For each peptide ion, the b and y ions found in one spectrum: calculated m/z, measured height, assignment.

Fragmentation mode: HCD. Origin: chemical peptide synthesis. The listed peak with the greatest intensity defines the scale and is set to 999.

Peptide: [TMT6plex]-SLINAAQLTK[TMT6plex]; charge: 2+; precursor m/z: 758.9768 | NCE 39
317.202  709 <b1>,
376.276  549 <y1>,
430.286  999 <b2>,
477.323  569 <y2>,
543.370  569 <b3>,
590.407  410 <y3>,
657.413  579 <b4>,
718.466  300 <y4>,
728.450  500 <b5>,
789.503  310 <y5>,
799.488  380 <b6>,
860.540  180 <y6>,
927.546  310 <b7>,
974.583  330 <y7>,
1040.630  120 <b8>,
1087.667  110 <y8>,
1141.678  40 <b9>,
1200.751  40 <y9>

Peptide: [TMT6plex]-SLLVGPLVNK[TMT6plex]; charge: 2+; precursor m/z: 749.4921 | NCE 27
317.202  140 <b1>,
376.276  140 <y1>,
430.286  280 <b2>,
490.319  230 <y2>,
543.370  659 <b3>,
589.387  80 <y3>,
642.439  949 <b4>,
699.460  410 <b5>,
799.524  450 <y5>,
856.545  999 <y6>,
909.597  70 <b7>,
955.614  370 <y7>,
1008.665  110 <b8>,
1068.698  180 <y8>,
1122.708  60 <b9>,
1181.782  50 <y9>

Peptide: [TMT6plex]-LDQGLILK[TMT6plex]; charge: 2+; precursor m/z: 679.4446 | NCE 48
343.254  360 <b1>,
376.276  569 <y1>,
458.281  999 <b2>,
489.360  360 <y2>,
586.340  260 <b3>,
602.444  150 <y3>,
643.361  659 <b4>,
715.528  20 <y4>,
756.445  370 <b5>,
772.549  60 <y5>,
869.529  90 <b6>,
900.608  30 <y6>,
982.613  10 <b7>,
1015.635  10 <y7>

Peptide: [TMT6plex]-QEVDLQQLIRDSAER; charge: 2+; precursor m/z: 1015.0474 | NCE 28
175.119  500 <y1>,
462.231  999 <y4>,
664.868  500 <y11^2>,
701.367  999 <b4>,
927.992  250 <b14^2>

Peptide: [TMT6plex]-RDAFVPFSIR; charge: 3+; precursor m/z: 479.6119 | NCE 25
175.119  375 <y1>,
251.153  500 <b2^2>,
310.182  500 <y5^2>,
360.206  250 <b4^2>,
409.740  624 <b5^2>,
522.303  125 <y4>,
531.800  125 <b7^2>,
575.316  375 <b8^2>,
619.356  999 <y5>,
631.858  125 <b9^2>,
719.404  125 <b4>,
818.472  125 <b5>,
936.530  125 <y8>

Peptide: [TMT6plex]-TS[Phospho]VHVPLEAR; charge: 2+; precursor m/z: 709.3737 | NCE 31
175.119  509 <y1>,
246.156  999 <y2>,
331.218  410 <b1>,
375.199  60 <y3>,
417.210  70 <b5^2>,
498.216  60 <b2>,
585.336  779 <y5>,
684.404  200 <y6>,
734.344  130 <b4>,
821.463  310 <y7>,
833.412  140 <b5>,
920.531  230 <y8>

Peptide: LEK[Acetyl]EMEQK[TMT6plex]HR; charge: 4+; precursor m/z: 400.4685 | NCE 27
175.119  480 <y1>,
243.134  140 <b2>,
312.178  260 <y2>,
335.222  400 <y3^2>,
353.197  130 <y6^3>,
399.251  919 <y4^2>,
413.239  260 <b3>,
452.913  519 <y8^3>,
463.772  919 <y5^2>,
529.292  979 <y6^2>,
542.282  280 <b4>,
593.814  999 <y7^2>

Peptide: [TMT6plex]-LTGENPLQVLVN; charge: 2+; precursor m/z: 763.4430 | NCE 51
133.061  60 <y1>,
232.129  20 <y2>,
343.254  150 <b1>,
444.302  110 <b2>,
501.323  130 <b3>,
630.366  390 <b4>,
744.409  999 <b5>,
841.462  50 <b6>,
954.546  40 <b7>

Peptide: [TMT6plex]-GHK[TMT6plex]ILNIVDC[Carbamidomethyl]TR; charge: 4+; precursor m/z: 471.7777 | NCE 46
175.119  210 <y1>,
212.629  330 <b2^2>,
261.174  70 <b3^3>,
276.167  50 <y2>,
287.192  100 <b1>,
298.869  20 <b4^3>,
391.258  999 <b3^2>,
424.251  120 <b2>,
436.197  310 <y3>,
447.800  300 <b4^2>,
504.342  120 <b5^2>,
551.224  300 <y4>,
561.363  230 <b6^2>,
650.293  170 <y5>,
763.377  30 <y6>,
781.508  10 <b3>,
877.420  20 <y7>